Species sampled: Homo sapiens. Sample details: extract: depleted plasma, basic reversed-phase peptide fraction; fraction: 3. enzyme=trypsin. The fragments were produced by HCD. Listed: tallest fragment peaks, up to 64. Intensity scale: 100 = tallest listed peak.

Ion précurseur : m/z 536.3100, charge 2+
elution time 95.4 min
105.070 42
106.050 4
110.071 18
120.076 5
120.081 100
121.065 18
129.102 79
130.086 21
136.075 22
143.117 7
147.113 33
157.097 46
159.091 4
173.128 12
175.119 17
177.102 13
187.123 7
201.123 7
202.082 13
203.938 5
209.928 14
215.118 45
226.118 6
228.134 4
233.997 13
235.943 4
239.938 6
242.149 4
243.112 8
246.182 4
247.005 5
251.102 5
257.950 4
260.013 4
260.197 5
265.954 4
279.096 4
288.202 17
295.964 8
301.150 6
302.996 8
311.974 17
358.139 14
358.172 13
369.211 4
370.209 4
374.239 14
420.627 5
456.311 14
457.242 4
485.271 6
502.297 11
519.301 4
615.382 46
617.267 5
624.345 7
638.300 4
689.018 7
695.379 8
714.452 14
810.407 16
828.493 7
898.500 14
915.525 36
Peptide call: (+43.01)-LSNVLQQVK
Est. probability: 0.99
Monoisotopic mass: 1070.6084 Da
Matched intensity: 39%
Bonds covered: 8 of 8
From protein: Apolipoprotein B-100 (APOB, P04114)
Species: Homo sapiens
Measured neutral mass: 1070.605 Da
Peaks accounted for:
129.102  a1
157.097  b1
615.382  y5
915.525  y8
147.113  y1
130.086  y1-NH3
714.452  y6
898.500  y8-NH3
374.239  y3
358.172  b3
502.297  y4
828.493  y7
301.150  internal SNV
226.118  b2-H2O
485.271  y4-NH3
246.182  y2
457.242  b4
370.209  internal LQQ